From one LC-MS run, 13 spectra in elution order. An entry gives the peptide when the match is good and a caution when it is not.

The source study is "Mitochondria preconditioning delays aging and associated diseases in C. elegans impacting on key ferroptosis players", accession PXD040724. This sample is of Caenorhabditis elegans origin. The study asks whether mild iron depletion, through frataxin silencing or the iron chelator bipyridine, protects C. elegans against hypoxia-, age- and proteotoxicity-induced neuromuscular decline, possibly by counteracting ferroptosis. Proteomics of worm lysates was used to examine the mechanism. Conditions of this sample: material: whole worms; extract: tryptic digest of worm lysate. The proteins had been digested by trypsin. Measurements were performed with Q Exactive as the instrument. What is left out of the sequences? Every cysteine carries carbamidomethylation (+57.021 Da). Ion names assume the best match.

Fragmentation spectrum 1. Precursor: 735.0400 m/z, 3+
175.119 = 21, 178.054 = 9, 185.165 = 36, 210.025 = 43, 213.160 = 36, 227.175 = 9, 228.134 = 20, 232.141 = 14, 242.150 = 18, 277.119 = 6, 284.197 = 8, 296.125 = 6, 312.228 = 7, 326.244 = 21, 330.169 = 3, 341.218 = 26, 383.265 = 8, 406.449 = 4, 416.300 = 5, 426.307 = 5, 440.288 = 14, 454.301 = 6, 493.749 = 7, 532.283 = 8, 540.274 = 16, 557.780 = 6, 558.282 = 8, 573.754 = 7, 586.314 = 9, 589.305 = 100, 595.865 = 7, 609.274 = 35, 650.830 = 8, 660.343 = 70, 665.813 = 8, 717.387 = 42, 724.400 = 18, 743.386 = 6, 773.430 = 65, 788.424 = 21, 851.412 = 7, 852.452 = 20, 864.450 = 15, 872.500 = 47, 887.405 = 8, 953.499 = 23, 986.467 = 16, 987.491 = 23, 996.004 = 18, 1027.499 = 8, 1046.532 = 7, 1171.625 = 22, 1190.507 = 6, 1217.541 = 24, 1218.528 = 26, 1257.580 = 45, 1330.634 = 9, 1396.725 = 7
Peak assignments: {"y1 +R": 175.119, "y5": 532.283, "y6 +G": 589.305, "y7 +A": 660.343, "y8 +L": 773.430, "y9 +V": 872.500, "b9": 887.405, "b10 +V": 986.467, "b11++ +C": 573.754, "b12 +A": 1217.541, "b12++": 609.274, "b13 +I": 1330.634, "b13++": 665.813, "int(AIG)": 242.150, "int(AIV)": 284.197, "int(IVL)": 326.244, "int(VLAG)": 341.218}
First choice: GMDAIGRGEVCAIVLAGGQATR with an M+1 precursor
Reliability: strong
Calculated mass: 2201.1045 Da

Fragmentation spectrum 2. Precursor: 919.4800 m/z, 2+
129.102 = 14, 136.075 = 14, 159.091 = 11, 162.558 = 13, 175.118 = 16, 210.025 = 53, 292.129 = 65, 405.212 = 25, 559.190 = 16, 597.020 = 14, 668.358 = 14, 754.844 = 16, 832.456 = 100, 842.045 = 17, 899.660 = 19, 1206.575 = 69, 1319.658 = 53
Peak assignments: {"y1 +R": 175.118, "y8": 832.456, "y11 +CDV": 1206.575, "y12 +L": 1319.658, "b2 +YQ": 292.129, "b3 +I": 405.212, "imm Y": 136.075}
First choice: YQILLCDVPSTTVTAR with an M+1 precursor
Reliability: strong
Calculated mass: 1835.9451 Da

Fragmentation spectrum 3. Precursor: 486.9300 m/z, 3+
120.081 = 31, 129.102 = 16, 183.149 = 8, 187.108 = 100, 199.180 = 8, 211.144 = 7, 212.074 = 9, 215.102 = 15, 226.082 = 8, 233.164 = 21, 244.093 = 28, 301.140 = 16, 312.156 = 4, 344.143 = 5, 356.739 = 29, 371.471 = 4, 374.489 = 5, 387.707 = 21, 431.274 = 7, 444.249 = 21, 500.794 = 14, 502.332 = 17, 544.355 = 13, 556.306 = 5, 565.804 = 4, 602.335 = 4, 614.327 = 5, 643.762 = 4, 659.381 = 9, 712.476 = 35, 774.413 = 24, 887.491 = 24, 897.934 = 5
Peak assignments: {"y4": 431.274, "y5 +L": 544.355, "y6 +D": 659.381, "y7 +D": 774.413, "y7++": 387.707, "y8 +L": 887.491, "y8++": 444.249, "y9++ +I": 500.794, "b2 +DV": 215.102, "y10-H2O++": 556.306, "a2": 187.108, "int(NE-H2O)": 226.082, "int(NE)": 244.093, "int(LDD)": 344.143}
First choice: DVNEILDDLKAGR with an M+1 precursor
Reliability: strong
Calculated mass: 1456.7522 Da

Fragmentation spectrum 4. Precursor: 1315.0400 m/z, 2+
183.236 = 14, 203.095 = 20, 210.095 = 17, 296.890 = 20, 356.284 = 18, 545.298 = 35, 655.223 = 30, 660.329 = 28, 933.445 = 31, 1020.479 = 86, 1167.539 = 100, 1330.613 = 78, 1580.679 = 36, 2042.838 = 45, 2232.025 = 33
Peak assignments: {"y4": 545.298, "y5 +D": 660.329, "y7 +CI": 933.445, "y8 +S": 1020.479, "y9 +F": 1167.539, "y10 +Y": 1330.613, "y12 +SY": 1580.679, "y17": 2042.838, "b6-H2O": 655.223}
First choice: SDGYYSAGCSSYYFSCIDEQIR with an M+1 precursor
Reliability: strong
Calculated mass: 2627.0581 Da

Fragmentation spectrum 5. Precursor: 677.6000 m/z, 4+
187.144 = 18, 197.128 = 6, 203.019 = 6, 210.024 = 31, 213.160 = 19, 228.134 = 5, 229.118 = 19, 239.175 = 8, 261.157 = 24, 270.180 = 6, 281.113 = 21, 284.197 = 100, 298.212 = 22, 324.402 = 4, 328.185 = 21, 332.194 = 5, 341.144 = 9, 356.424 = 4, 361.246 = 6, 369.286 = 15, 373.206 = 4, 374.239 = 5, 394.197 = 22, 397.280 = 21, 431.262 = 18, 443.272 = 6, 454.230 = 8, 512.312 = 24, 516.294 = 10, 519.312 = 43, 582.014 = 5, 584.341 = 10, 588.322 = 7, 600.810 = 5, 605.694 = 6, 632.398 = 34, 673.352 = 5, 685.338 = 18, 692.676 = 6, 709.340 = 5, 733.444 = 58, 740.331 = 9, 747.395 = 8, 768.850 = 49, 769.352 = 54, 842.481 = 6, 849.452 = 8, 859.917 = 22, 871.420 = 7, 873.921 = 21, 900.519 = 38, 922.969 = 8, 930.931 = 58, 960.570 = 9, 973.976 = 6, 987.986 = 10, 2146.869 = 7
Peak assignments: {"y3 +LTK": 361.246, "y5 +SA": 519.312, "y6 +L": 632.398, "y7 +T": 733.444, "y10 +GGL": 960.570, "b6": 685.338, "b7 +W": 871.420, "b13++": 740.331, "b14++ +G": 768.850, "b16++ +PI": 873.921, "b18++ +GG": 930.931, "y9-H2O++": 443.272, "int(GVA)": 228.134, "int(TLSA)": 373.206, "b14++ isotope": 769.352}
First choice: KPGECLWEGVAHDGPIGGLTLSALTK with an M+1 precursor
Reliability: strong
Calculated mass: 2705.3847 Da

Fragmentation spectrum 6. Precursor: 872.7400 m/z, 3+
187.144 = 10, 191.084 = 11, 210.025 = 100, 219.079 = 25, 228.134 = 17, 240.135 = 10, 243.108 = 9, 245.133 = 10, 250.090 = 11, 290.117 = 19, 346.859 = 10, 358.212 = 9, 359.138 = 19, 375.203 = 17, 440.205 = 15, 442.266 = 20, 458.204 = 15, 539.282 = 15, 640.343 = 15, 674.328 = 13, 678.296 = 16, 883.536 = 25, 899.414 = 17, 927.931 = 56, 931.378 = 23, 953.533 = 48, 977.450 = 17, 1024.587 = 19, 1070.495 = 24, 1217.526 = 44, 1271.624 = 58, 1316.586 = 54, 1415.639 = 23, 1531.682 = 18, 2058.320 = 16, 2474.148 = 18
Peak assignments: {"y5": 678.296, "y9": 1217.526, "y10 +V": 1316.586, "y11 +V": 1415.639, "y15++": 899.414, "y16++ +G": 927.931, "y17++ +V": 977.450, "y19++ +AD": 1070.495, "b2 +SM": 219.079, "b3 +A": 290.117, "b4-H2O": 359.138, "b5-H2O": 458.204, "a2": 191.084}
First choice: SMASVADVGPVADVVTWHDGEMWR with an M+1 precursor
Reliability: strong
Calculated mass: 2614.1944 Da

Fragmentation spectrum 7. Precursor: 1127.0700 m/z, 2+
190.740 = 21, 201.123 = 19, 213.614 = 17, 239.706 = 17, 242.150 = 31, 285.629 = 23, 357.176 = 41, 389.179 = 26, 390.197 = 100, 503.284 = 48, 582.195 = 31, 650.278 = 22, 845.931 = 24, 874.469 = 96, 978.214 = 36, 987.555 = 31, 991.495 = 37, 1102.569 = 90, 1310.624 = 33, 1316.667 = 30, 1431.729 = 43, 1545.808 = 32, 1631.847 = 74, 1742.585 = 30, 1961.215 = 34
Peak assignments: {"y4": 390.197, "y5 +I": 503.284, "y9": 874.469, "y10 +L": 987.555, "y11 +D": 1102.569, "y14 +DTL": 1431.729, "y16 +SL": 1631.847, "b2 +LQ": 242.150, "b3 +D": 357.176, "int(SL)": 201.123}
First choice: LQDTYSLDTLDLSNGIIGGEK with an M+1 precursor
Reliability: strong
Calculated mass: 2251.1220 Da

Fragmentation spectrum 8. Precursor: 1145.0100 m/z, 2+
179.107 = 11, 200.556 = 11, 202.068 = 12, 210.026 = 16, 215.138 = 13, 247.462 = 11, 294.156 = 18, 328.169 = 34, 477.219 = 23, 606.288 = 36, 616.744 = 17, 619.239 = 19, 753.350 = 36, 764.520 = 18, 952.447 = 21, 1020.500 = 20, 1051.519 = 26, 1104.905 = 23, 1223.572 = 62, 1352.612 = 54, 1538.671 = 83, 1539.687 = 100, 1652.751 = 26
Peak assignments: {"y5": 606.288, "y6 +F": 753.350, "y8 +AQ": 952.447, "y9 +V": 1051.519, "y11 +GD": 1223.572, "y12 +E": 1352.612, "y14 +GE": 1538.671, "b2 +LT": 215.138, "b4 +MM": 477.219, "b3-H2O": 328.169, "b5-H2O": 619.239, "y14 isotope": 1539.687}
First choice: LTMMCIGEEGDVAQFGDWTK with an M+1 precursor
Reliability: strong
Calculated mass: 2286.9959 Da

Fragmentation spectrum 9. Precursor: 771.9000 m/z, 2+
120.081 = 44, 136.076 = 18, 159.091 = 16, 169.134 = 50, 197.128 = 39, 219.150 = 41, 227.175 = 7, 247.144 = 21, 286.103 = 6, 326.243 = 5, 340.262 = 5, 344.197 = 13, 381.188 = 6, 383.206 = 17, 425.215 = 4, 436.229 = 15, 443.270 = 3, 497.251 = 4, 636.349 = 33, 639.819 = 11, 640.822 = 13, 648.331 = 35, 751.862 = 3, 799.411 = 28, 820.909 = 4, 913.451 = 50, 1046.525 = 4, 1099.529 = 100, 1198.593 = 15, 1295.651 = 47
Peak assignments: {"y3 +FNR": 436.229, "y5 +SI": 636.349, "y6 +Y": 799.411, "y7 +N": 913.451, "y8 +W": 1099.529, "y9 +V": 1198.593, "y10 +P": 1295.651, "y10++": 648.331, "b2 +VF": 247.144, "b3 +P": 344.197, "b4 +V": 443.270, "y10-NH3++": 639.819, "a2": 219.150, "int(PV-CO)": 169.134, "int(PV)": 197.128, "int(PVW)": 383.206, "int(PVWN)": 497.251, "imm F": 120.081, "imm Y": 136.076, "imm W": 159.091}
First choice: VFPVWNYSIFNR with an M+1 precursor
Reliability: very strong
Calculated mass: 1540.7827 Da

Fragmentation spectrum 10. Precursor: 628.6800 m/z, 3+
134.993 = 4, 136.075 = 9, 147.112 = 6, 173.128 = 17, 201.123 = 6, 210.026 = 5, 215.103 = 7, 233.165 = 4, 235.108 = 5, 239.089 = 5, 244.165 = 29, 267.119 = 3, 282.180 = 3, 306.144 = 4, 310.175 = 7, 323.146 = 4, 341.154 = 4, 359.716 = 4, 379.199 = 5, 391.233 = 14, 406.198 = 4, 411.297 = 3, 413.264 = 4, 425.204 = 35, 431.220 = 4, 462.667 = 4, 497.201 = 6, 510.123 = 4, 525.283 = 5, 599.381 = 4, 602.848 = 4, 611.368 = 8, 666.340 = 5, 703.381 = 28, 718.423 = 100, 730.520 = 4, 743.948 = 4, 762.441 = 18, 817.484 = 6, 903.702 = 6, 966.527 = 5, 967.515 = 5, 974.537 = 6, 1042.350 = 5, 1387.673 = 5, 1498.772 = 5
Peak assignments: {"y1 +K": 147.112, "y2 +P": 244.165, "y5 +EII": 599.381, "y6 +Y": 762.441, "y8 +GF": 966.527, "b6": 703.381, "b9 +LTG": 974.537, "y9-H2O++": 525.283, "int(TGF)": 306.144, "int(YEI)": 406.198, "int(GFYE)": 497.201, "imm Y": 136.075}
First choice: KQLDAFLTGFYEIIPK with an M+1 precursor
Reliability: strong
Calculated mass: 1882.0240 Da

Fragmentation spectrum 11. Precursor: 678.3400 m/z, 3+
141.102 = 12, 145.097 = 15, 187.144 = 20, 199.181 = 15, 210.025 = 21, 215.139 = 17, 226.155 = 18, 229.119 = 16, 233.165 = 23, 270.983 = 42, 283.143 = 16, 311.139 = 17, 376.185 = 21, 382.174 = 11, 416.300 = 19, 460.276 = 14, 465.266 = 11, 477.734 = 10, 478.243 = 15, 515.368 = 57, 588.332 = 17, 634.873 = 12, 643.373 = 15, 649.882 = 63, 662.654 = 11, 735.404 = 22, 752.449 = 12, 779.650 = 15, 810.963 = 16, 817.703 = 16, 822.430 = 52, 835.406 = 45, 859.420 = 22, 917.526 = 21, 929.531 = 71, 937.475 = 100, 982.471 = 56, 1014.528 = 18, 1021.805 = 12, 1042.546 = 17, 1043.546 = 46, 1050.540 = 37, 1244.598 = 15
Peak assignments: {"y4": 460.276, "y5 +Q": 588.332, "y6 +F": 735.404, "y7 +S": 822.430, "y8 +D": 937.475, "y9 +L": 1050.540, "b7": 835.406, "b8 +F": 982.471, "int(FLD)": 376.185}
First choice: FKEDFPAFLDSFQEALK with an M+1 precursor
Reliability: strong
Calculated mass: 2030.9989 Da

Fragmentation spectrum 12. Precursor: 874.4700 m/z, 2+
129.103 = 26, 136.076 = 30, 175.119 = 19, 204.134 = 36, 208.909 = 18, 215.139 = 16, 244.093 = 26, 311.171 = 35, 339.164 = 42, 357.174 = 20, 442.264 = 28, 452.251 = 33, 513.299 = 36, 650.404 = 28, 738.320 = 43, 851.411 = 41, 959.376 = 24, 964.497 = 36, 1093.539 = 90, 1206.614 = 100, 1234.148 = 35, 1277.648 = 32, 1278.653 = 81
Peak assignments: {"y2 +GK": 204.134, "y6": 738.320, "y7 +L": 851.411, "y8 +I": 964.497, "y9 +E": 1093.539, "y10 +L": 1206.614, "y11 +A": 1277.648, "b3 +EGG": 244.093, "b4 +L": 357.174, "y1-H2O": 129.103, "b4-H2O": 339.164, "b5-H2O": 452.251, "int(TI)": 215.139, "y11 isotope": 1278.653}
First choice: EGGLLALEILCCTIGK with an M+1 precursor
Reliability: very strong
Calculated mass: 1745.9056 Da

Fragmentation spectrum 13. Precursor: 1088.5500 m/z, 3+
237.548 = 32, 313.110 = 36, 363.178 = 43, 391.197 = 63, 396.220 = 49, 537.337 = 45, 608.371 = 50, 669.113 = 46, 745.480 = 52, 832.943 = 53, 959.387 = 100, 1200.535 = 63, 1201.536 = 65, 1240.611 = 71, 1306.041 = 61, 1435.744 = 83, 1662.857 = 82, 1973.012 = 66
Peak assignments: {"y3 +GMR": 363.178, "y8": 959.387, "y10 +IQ": 1200.535, "b3-H2O": 313.110, "y10 isotope": 1201.536}
First choice: ESNVAPGQIIVLTGAGGGLGSLAIQYACAMGMR with an M+1 precursor
Reliability: weak